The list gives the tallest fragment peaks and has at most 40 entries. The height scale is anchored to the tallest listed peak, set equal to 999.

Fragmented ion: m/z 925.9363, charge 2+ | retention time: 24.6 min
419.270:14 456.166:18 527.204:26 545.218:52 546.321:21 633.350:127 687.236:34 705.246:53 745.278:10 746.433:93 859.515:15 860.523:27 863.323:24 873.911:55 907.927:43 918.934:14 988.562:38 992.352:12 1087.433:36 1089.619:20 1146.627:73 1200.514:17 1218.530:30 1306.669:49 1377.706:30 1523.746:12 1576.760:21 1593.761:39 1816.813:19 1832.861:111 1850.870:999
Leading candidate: EQSEAC[Carbamidomethyl]GTEIISQTVAK, 99%
PTMs: carbamidomethylation on C6
Monoisotopic mass: 1849.8728 Da
Precursor error: -7.9 ppm
Matched intensity: 86%
Cleavages seen: 10 of 16
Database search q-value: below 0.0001
From protein: Thioredoxin reductase (PDIGIT_LOCUS5199, A0A9W4XKS2)
Order not shown by the fragments: E1-Q2, S3-E4, Q13-K17
Peak assignments:
546.321 y5
633.350 y6
746.433 y7
859.515 y8
988.562 y9
1089.619 y10
1146.627 y11
1306.669 y12
1377.706 y13
1593.761 y15
545.218 b5
705.246 b6
863.323 b8
992.352 b9
1218.530 b11
1576.760 y15-NH3
456.166 b4-H2O
527.204 b5-H2O
687.236 b6-H2O
1087.433 b10-H2O
1200.514 b11-H2O
1850.870 precursor

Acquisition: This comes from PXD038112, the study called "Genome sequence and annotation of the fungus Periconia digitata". Derived from Periconia digitata. Sample conditions: strain: Y3 (CNCM I-4278); material: mycelium. The digesting enzyme was trypsin. The peptides were measured on timsTOF Pro.